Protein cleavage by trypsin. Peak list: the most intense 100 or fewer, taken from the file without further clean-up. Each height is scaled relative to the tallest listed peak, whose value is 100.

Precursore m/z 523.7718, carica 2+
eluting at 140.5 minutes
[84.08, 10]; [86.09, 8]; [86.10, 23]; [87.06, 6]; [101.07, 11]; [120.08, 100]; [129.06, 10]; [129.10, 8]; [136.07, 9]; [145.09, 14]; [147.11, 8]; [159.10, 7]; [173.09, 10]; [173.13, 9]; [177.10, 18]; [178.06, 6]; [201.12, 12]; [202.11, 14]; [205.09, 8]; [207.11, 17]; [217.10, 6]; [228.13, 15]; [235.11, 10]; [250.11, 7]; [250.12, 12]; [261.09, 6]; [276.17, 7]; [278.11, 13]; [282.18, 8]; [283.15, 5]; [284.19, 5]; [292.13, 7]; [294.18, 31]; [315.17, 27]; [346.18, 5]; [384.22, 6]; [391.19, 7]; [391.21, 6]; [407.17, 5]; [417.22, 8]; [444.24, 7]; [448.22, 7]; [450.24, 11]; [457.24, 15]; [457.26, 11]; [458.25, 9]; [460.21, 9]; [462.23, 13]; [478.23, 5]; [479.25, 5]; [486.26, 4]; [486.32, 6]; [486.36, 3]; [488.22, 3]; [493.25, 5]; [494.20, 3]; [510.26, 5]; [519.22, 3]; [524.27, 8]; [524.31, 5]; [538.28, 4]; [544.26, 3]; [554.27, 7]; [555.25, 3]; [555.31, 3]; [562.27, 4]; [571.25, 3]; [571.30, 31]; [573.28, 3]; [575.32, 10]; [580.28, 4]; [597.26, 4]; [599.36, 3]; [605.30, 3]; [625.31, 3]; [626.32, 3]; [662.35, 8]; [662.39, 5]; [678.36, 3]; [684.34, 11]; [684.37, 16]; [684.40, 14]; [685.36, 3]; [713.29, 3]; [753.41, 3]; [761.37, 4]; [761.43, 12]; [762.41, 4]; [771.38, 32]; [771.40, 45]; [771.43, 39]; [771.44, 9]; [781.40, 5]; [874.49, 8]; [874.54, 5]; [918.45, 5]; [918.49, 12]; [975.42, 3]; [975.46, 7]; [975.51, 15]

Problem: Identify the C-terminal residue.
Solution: Lysine (K)

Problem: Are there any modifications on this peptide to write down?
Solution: The answer is no.

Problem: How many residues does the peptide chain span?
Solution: Length: 9 residues.

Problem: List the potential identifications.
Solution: AGFSLNYFK [99%]

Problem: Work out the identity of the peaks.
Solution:
ion	m/z
immonium K-17	84.08
immonium L/I	86.10
immonium N	87.06
a2	101.07
immonium F	120.08
immonium Y	136.07
y1	147.11
y2-18	276.17
internal-GFS	292.13
y2	294.18
internal-SLN	315.17
y3	457.24
y3 isotope	458.25
internal-SLNY	478.23
y8-18^2+	479.25
internal-LNYF	538.28
y4-17	554.27
y4	571.30
b6-17	573.28
y5	684.37
y5 isotope	685.36
y6-18	753.41
y6	771.40
y7	918.49
y8	975.51

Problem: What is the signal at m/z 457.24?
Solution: m/z 457.24 represents y3, namely the last 3 residues (YFK), charge 1+.

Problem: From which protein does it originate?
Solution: Bone morphogenetic protein 1 (bmp1, P98070), residues 501 to 509 (shared; other genes: 3).

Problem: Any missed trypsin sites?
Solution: The peptide contains none.

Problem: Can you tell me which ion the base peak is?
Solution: You are looking at immonium F at m/z 120.08, which corresponds to the immonium ion of phenylalanine.